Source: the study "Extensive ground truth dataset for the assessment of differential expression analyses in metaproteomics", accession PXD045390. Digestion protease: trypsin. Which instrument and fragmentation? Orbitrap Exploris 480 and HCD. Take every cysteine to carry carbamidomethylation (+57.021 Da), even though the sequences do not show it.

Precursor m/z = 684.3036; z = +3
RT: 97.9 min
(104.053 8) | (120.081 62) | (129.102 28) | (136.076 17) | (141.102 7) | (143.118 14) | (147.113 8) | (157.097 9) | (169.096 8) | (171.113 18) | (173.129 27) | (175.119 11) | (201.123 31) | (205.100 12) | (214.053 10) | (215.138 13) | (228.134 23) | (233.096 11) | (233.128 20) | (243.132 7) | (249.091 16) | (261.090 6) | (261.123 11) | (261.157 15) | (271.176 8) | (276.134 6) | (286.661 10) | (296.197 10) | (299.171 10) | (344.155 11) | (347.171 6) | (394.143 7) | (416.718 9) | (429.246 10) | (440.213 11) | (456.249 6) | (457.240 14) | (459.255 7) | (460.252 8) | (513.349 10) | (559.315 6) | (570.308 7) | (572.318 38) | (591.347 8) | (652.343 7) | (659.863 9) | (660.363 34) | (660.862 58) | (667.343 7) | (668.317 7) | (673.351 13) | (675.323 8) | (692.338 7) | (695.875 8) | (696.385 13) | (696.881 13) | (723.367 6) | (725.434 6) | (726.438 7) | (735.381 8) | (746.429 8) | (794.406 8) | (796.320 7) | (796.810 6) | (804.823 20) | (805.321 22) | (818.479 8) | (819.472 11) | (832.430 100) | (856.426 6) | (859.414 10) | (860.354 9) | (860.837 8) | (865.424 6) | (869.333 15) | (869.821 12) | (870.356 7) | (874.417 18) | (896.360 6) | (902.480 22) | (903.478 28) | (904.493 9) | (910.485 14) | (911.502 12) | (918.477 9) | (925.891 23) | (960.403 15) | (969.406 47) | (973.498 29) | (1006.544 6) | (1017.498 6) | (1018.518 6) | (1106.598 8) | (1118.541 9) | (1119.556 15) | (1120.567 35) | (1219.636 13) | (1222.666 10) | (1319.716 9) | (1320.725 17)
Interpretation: ISLEGFTGAYDGEPVSENK, carrying a calcium ion in place of two protons (+37.947 Da) at an undetermined site
Confidence: low, 40%
Peak assignments:
120.081  imm(F)
129.102  y1-H2O
136.076  imm(Y)
147.113  y1
173.129  a2
201.123  b2
261.157  y2
296.197  b3-H2O
673.351  y6
796.320  y15-NH3^2+
804.823  y15^2+
805.321  y15^2+ isotope
859.414  y8
860.837  y16-NH3^2+
925.891  y17^2+
960.403  y18-H2O^2+
969.406  y18^2+